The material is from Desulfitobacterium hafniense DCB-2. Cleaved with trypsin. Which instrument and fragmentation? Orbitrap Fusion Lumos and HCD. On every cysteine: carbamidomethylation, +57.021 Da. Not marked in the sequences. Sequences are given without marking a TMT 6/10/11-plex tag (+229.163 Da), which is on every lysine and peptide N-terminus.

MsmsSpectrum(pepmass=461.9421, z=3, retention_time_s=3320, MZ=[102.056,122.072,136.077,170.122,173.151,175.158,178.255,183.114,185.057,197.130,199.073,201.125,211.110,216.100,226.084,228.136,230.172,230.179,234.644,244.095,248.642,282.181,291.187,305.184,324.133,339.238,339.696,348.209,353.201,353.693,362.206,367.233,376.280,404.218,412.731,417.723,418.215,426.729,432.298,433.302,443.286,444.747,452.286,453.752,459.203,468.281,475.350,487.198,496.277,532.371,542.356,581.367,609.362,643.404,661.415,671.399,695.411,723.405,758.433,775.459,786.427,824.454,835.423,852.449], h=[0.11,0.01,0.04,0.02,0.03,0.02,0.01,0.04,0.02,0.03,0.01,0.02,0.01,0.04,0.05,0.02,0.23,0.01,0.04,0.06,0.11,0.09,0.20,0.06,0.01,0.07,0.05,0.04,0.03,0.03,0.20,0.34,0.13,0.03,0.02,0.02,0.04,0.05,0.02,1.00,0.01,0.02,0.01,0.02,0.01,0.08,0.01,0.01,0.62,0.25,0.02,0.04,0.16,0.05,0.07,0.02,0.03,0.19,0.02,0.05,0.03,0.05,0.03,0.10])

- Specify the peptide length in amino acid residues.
  8 amino acid residues.

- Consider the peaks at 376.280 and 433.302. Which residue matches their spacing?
  Spacing 57.022 -> glycine (G), residue mass 57.021.

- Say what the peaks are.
  Imm-E (102.056) | NE-CO internal (216.100) | NE-H2O internal (226.084) | IN internal (228.136) | intact tag (230.172) | NE internal (244.095) | b2++ (248.642) | b3++ (305.184) | a1 (339.238) | b4-H2O++ (353.201) | b4-NH3++ (353.693) | b4++ (362.206) | b1 (367.233) | y1 (376.280) | b5-H2O++ (417.723) | b5-NH3++ (418.215) | b5++ (426.729) | y2 (433.302) | a2 (468.281) | b2 (496.277) | y3 (532.371) | a3 (581.367) | b3 (609.362) | y4-H2O (643.404) | y4 (661.415) | a4 (695.411) | b4 (723.405) | y5-NH3 (758.433) | y5 (775.459) | a5 (824.454) | b5-NH3 (835.423) | b5 (852.449)

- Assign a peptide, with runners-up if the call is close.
  - HEINEVGK (0.99)

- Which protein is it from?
  Lysine 2,3-aminomutase YodO family protein (Dhaf_1337, B8G275), residues 92 to 99.

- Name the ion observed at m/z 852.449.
  The signal at m/z 852.449 corresponds to b5, namely the first 5 residues (HEINE), charge 1+.